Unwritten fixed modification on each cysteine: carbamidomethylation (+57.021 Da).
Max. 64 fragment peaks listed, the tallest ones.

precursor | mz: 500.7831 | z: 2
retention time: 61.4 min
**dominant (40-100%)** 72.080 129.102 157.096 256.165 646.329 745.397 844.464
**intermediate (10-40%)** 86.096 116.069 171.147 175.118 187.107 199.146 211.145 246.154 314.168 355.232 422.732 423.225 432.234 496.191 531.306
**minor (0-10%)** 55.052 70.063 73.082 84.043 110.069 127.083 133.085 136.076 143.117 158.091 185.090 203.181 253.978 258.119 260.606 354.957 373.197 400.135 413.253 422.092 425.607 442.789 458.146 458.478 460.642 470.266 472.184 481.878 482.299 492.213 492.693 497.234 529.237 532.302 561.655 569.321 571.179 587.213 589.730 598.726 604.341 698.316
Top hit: GVVVDVWAR
Estimated confidence: 0.99
Modified residues: none
Molecular formula: C46H73N13O12
Precursor mass error: +1.5 ppm
Intensity explained: 64%
Backbone bonds with an ion: 7 of 8
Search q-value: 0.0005
From protein: Gas vesicle protein A (gvpA, P23761)
Location: 20-28
Species: Haloferax mediterranei
Measured neutral mass: 999.552 Da
Annotation: 72.08 [imm V]; 73.08 [imm V isotope]; 129.10 [a(2)]; 157.10 [b(2)]; 158.09 [y(1)-NH3]; 175.12 [y(1)]; 246.15 [y(2)]; 256.17 [b(3)]; 314.17 [internal VVD]; 355.23 [b(4)]; 373.20 [y(6)²⁺]; 422.73 [y(7)²⁺]; 432.23 [y(3)]; 470.27 [b(5)]; 531.31 [y(4)]; 569.32 [b(6)]; 646.33 [y(5)]; 745.40 [y(6)]; 844.46 [y(7)]

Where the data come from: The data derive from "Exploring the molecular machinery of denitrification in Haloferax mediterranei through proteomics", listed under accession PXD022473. The sample originates from Haloferax mediterranei ATCC 33500. Recorded for this sample: strain: R-4 (ATCC 33500); material: membrane fraction (detergent micelles); genotype: wild type; treatment: anaerobic with 50 mM nitrate (denitrifying); time: 6 days anaerobic incubation; medium: 20% salt water with 0.5% yeast extract; extract: Triton X-100 solubilised membrane proteins; method: reversed-phase peptide LC, positive ESI QTOF, Auto MS/MS. Proteins were digested with trypsin. For these spectra the fragmentation method was CID.